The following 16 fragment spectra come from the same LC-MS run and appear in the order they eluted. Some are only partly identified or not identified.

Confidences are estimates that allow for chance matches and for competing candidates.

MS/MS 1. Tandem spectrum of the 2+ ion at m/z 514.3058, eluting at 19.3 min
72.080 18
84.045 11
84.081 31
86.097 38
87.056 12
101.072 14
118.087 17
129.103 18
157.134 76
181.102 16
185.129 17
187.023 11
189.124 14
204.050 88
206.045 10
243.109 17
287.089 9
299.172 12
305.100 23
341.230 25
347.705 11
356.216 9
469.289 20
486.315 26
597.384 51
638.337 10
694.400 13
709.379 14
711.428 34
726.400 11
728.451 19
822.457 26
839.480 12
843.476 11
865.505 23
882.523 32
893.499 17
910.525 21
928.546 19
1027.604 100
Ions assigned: y1 +V at 118.087, y2 +A at 189.124, y7 at 843.476, b2 +AI at 185.129, b3 +R at 341.230, b4 +Q at 469.289, b5 +K at 597.384, b6 +N at 711.428, b6(2+) at 356.216, b7 +Q at 839.480, b8 +A at 910.525, y3-H2O at 299.172, b6-NH3 at 694.400, b6-NH3(2+) at 347.705, b7-NH3 at 822.457, b8-NH3 at 893.499, a2 at 157.134, a8 at 882.523, precursor at 1027.604, int. NQ at 243.109, Imm-V at 72.080, Imm-Q-NH3 at 84.045, Imm-K-NH3 at 84.081, Imm-L/I at 86.097, Imm-N at 87.056, Imm-Q at 101.072
Assignment: AIRQKNQAV
Confidence: 0.99

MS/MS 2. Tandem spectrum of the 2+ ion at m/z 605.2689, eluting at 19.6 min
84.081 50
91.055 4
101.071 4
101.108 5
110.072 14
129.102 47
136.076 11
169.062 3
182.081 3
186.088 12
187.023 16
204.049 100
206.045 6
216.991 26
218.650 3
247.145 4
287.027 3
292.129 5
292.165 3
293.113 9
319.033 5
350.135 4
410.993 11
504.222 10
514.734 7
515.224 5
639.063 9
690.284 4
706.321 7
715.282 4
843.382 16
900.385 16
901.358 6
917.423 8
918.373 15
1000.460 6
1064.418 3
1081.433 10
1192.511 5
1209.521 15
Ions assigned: y1 +Y at 182.081, y4 +HGQ at 504.222, y6 +GE at 690.284, y8 +NN at 918.373, y9 +Y at 1081.433, b2 +KY at 292.165, b6 at 706.321, b7 +H at 843.382, b8 +G at 900.385, b9(2+) +Q at 514.734, y2-H2O at 292.129, y2-NH3 at 293.113, y3-NH3 at 350.135, y8-NH3 at 901.358, y9-NH3 at 1064.418, a1 at 101.108, Imm-K-NH3 at 84.081, Imm-Q at 101.071, Imm-H at 110.072, Imm-Y at 136.076
Assignment: KYNNGEHGQY
Confidence: 0.99

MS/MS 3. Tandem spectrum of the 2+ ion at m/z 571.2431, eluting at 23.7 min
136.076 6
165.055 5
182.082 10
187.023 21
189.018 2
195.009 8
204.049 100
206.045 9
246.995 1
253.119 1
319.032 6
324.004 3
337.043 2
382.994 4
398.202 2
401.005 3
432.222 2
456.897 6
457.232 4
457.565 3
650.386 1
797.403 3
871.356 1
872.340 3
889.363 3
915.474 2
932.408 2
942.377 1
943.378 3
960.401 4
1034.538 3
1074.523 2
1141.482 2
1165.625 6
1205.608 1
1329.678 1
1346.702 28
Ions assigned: y1 +Y at 182.082, y2 +A at 253.119, b8 at 889.363, b9 +A at 960.401, b8-H2O at 871.356, b8-NH3 at 872.340, b9-H2O at 942.377, b9-NH3 at 943.378, a9 at 932.408, precursor at 1141.482, Imm-Y at 136.076
Assignment: QSDRDETGAY
Confidence: 0.60

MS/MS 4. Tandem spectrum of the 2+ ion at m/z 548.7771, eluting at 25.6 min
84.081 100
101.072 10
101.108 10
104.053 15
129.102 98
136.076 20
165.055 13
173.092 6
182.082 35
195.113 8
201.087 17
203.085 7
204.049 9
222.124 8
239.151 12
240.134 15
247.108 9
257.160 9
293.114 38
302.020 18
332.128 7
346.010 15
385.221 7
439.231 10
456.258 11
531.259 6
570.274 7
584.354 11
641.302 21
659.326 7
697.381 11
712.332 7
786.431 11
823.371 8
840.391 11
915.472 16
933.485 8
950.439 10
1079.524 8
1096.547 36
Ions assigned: y1 +Y at 182.082, y5 at 641.302, y6 +A at 712.332, y7 +Q at 840.391, b2 +KQ at 257.160, b3 +Q at 385.221, b4 +A at 456.258, b5 +K at 584.354, b7 +MA at 786.431, b8 +E at 915.472, y2-H2O at 293.114, y7-NH3 at 823.371, y8-H2O at 950.439, b2-H2O at 239.151, b2-NH3 at 240.134, b4-NH3 at 439.231, b6-H2O at 697.381, a1 at 101.108, precursor at 1096.547, int. AE-CO at 173.092, int. AE at 201.087, int. MA at 203.085, int. MAE at 332.128, Imm-K-NH3 at 84.081, Imm-Q at 101.072, Imm-M at 104.053, Imm-Y at 136.076
Assignment: KQQAKMAEY
Confidence: 0.99

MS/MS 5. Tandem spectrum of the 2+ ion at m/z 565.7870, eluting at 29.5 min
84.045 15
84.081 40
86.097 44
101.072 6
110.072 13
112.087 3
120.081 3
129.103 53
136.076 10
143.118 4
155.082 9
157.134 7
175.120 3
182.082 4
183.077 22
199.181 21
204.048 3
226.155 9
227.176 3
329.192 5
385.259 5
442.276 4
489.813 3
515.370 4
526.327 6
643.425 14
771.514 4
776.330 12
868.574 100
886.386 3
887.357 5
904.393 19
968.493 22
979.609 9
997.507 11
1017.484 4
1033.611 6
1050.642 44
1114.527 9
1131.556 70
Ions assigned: y1 +Y at 182.082, y6 at 776.330, y7 +Q at 904.393, y8 +I at 1017.484, b2 +II at 227.176, y7-H2O at 886.386, y7-NH3 at 887.357, a2 at 199.181, Imm-E-H2O at 84.045, Imm-L/I at 86.097, Imm-Q at 101.072, Imm-H at 110.072, Imm-R-NH3 at 112.087, Imm-Y at 136.076
Assignment: IIQGERDHY
Confidence: 0.95

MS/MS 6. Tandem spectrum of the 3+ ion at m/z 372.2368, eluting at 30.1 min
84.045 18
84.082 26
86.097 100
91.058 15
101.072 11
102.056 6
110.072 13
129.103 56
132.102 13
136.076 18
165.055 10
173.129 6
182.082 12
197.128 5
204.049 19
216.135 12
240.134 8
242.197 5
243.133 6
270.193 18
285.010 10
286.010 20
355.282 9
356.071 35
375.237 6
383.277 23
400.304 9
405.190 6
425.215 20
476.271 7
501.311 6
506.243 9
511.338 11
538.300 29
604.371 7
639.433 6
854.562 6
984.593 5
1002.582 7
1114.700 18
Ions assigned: y1 +L at 132.102, y4 +SKE at 476.271, y5 +K at 604.371, b2 +RL at 270.193, b3 +L at 383.277, b4 +Q at 511.338, b5 +K at 639.433, b7 +SK at 854.562, y2-H2O at 243.133, a2 at 242.197, a3 at 355.282, precursor at 1114.700, Imm-E-H2O at 84.045, Imm-K-NH3 at 84.082, Imm-L/I at 86.097, Imm-Q at 101.072, Imm-E at 102.056
Assignment: RLLQKSKEL
Confidence: 0.99

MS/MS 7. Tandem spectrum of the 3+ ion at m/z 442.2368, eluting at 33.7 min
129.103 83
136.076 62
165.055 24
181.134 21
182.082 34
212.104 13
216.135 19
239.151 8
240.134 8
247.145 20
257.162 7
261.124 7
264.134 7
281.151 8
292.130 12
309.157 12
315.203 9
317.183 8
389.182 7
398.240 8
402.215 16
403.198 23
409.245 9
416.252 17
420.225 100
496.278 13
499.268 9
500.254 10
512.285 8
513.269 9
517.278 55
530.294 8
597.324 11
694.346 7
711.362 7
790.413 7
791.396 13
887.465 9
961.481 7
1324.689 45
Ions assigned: y1 +Y at 182.082, y2 +V at 281.151, y3 +K at 409.245, y4 +S at 496.278, y5 +T at 597.324, y6 +N at 711.362, b2 +KQ at 257.162, b3 +Y at 420.225, b4 +P at 517.278, y6-NH3 at 694.346, y7-H2O at 790.413, y7-NH3 at 791.396, y8-H2O at 887.465, b2-H2O at 239.151, b2-NH3 at 240.134, b3-H2O at 402.215, b3-NH3 at 403.198, b4-H2O at 499.268, b4-NH3 at 500.254, precursor at 1324.689, int. PN at 212.104, int. SK at 216.135, int. YP at 261.124, int. QY-CO at 264.134, int. QY at 292.130, int. PPN at 309.157, int. SKV at 315.203, int. TSK at 317.183, int. QYP at 389.182, int. TSKV at 416.252, Imm-Y at 136.076
Assignment: KQYPPNTSKVY
Confidence: 0.99

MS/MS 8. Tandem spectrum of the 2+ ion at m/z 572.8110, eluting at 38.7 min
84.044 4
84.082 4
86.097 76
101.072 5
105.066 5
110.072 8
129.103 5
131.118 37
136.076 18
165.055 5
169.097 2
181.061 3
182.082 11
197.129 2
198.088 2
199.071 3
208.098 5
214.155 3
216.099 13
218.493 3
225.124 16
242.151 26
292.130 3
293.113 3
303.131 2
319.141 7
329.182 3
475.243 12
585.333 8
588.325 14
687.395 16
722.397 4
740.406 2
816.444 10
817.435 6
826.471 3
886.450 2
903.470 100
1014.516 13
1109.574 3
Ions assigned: y1 +Y at 182.082, y2 +H at 319.141, y3 +R at 475.243, y4 +I at 588.325, y5 +V at 687.395, y6 +E at 816.444, y7 +S at 903.470, b2 +LQ at 242.151, b3 +S at 329.182, y7-NH3 at 886.450, b2-NH3 at 225.124, a2 at 214.155, int. QS-H2O at 198.088, int. QS at 216.099, Imm-E-H2O at 84.044, Imm-L/I at 86.097, Imm-Q at 101.072, Imm-H at 110.072, Imm-Y at 136.076
Assignment: LQSEVIRHY
Confidence: 0.99

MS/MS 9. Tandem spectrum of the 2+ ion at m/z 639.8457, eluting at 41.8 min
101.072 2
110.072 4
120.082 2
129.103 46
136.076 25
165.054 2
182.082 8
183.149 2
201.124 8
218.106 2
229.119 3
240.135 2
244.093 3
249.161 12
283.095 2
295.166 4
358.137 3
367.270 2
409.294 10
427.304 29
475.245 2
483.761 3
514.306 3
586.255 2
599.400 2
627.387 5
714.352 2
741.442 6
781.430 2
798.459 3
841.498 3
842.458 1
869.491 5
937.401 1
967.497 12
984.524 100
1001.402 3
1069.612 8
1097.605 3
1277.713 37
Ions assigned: y1 +Y at 182.082, y2 +I at 295.166, b5 at 514.306, b6 +L at 627.387, b7 +N at 741.442, b8 +G at 798.459, b9 +A at 869.491, b10 +D at 984.524, b11 +I at 1097.605, b8-NH3 at 781.430, b10-NH3 at 967.497, b10-H2O(2+) at 483.761, a6 at 599.400, a9 at 841.498, a11 at 1069.612, int. SL at 201.124, int. DI at 229.119, int. GAD at 244.093, int. NGAD at 358.137, Imm-Y at 136.076
Assignment: RAKASLNGADIY
Confidence: 0.99

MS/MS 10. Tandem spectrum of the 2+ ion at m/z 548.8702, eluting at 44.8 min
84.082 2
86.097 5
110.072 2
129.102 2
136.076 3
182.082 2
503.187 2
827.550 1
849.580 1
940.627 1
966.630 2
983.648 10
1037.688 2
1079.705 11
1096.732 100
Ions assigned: no assignments
Assignment: no reliable match

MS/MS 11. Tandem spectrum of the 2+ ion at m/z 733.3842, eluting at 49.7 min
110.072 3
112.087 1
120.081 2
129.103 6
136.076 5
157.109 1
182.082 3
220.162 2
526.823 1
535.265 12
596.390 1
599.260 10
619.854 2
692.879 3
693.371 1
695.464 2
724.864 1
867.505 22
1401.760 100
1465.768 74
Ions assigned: y1 +Y at 182.082, y5 at 599.260, b5 at 596.390, b6 +V at 695.464, b8 +GD at 867.505, y5-CH4SO at 535.265, precursor-NH3(2+) at 724.864, precursor at 1465.768, Imm-R-NH3 at 112.087, Imm-Y at 136.076
Assignment: RVQLVVGDGRM[Oxidation]GY
Confidence: 0.90

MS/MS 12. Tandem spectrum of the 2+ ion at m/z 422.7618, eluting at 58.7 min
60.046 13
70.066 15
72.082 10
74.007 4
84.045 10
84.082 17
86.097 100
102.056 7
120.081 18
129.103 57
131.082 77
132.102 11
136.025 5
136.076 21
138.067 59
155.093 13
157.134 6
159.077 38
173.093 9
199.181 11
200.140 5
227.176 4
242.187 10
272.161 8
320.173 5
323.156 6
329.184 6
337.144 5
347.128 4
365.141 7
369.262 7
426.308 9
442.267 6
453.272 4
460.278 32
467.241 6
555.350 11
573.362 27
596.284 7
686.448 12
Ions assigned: y1 +L at 132.102, y4 +KAE at 460.278, y5 +I at 573.362, y6 +L at 686.448, b2 +SA at 159.077, b3 +L at 272.161, y4-H2O at 442.267, y5-H2O at 555.350, a1 at 60.046, a2 at 131.082, int. LI-CO at 199.181, int. KA at 200.140, int. LI at 227.176, int. IK at 242.187, int. KAE at 329.184, int. ALIK at 426.308, Imm-E-H2O at 84.045, Imm-K-NH3 at 84.082, Imm-L/I at 86.097, Imm-E at 102.056
Assignment: SALIKAEL
Confidence: 0.99

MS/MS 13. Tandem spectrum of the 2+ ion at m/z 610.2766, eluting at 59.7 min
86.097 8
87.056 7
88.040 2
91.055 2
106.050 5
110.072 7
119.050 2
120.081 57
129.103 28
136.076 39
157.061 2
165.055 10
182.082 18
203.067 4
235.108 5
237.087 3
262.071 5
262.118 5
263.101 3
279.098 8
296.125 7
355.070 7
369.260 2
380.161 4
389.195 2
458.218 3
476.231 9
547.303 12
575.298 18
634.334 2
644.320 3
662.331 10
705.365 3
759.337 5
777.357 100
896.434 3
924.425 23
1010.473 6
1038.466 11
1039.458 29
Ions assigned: y1 +Y at 182.082, y2 +N at 296.125, b3 +RTM at 389.195, b4 +S at 476.231, b5 +V at 575.298, b6 +S at 662.331, b7 +D at 777.357, b8 +F at 924.425, b9 +N at 1038.466, y2-NH3 at 279.098, b4-H2O at 458.218, b6-H2O at 644.320, a5 at 547.303, a6 at 634.334, a8 at 896.434, a9 at 1010.473, int. SD at 203.067, int. DF-CO at 235.108, int. FN at 262.118, int. DF at 263.101, Imm-N at 87.056, Imm-D at 88.040, Imm-F at 120.081, Imm-Y at 136.076
Assignment: RTMSVSDFNY
Confidence: 0.99

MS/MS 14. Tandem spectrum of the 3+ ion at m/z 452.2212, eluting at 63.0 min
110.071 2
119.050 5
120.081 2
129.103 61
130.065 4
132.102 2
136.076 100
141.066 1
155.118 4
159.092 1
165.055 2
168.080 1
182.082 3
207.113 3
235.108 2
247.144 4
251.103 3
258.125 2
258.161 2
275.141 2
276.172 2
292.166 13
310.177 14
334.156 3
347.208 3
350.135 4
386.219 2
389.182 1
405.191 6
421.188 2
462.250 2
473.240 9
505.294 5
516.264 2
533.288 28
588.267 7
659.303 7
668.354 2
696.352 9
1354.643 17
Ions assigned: y1 +Y at 182.082, y2 +K at 310.177, y3 +Y at 473.240, y4 +D at 588.267, y5 +A at 659.303, b2 +KF at 276.172, b3 +W at 462.250, b4 +A at 533.288, b5 +Y at 696.352, y2-H2O at 292.166, b2-H2O at 258.161, b4-NH3 at 516.264, a4 at 505.294, a5 at 668.354, precursor at 1354.643, int. AY-CO at 207.113, int. AY at 235.108, int. WA at 258.125, int. FW at 334.156, int. YAD at 350.135, int. FWA at 405.191, int. WAY at 421.188, Imm-F at 120.081, Imm-Y at 136.076, Imm-W at 159.092
Assignment: KFWAYADYKY
Confidence: 0.99

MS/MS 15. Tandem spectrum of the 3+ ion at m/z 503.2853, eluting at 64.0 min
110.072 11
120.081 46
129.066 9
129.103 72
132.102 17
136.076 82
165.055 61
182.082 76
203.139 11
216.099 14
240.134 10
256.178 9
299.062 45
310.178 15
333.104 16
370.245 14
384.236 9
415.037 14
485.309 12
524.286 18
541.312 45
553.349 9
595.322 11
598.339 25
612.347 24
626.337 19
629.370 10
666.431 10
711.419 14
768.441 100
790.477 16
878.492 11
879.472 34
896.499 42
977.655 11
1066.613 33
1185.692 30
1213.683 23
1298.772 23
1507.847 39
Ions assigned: y1 +Y at 182.082, y4 +RFI at 598.339, y5 +I at 711.419, y6 +G at 768.441, y7 +Q at 896.499, b3 +KIQ at 370.245, b5 +NG at 541.312, b6 +A at 612.347, b10 at 1066.613, b11 +F at 1213.683, y7-NH3 at 879.472, b5-NH3 at 524.286, b6-NH3 at 595.322, a11 at 1185.692, precursor at 1507.847, int. GA at 129.066, Imm-F at 120.081, Imm-Y at 136.076
Assignment: KIQNGAQGIRFIY
Confidence: 0.99

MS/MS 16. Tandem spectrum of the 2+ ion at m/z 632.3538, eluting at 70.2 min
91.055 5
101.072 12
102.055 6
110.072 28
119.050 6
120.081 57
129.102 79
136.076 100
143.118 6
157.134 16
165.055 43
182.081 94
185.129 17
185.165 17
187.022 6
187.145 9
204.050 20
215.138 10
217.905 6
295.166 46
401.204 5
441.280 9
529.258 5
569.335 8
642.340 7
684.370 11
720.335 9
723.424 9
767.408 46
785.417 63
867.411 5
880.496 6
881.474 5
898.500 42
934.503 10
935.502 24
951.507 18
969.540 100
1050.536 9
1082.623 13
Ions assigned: y1 +Y at 182.081, y2 +L at 295.166, b4 at 441.280, b6 +QD at 684.370, b7 +T at 785.417, b8 +L at 898.500, b9 +A at 969.540, b10 +L at 1082.623, b7-H2O at 767.408, b8-H2O at 880.496, b8-NH3 at 881.474, int. AL-CO at 157.134, int. AL at 185.129, int. TL-CO at 187.145, int. TL at 215.138, int. DTLA at 401.204, Imm-Q at 101.072, Imm-Y at 136.076
Assignment: KQALQDTLALY
Confidence: 0.99

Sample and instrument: Material from Homo sapiens was analysed. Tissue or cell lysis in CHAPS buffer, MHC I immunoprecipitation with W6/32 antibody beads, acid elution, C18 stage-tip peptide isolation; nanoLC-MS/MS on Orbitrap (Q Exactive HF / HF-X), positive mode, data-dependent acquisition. The peptides went into the measurement without being digested by a protease.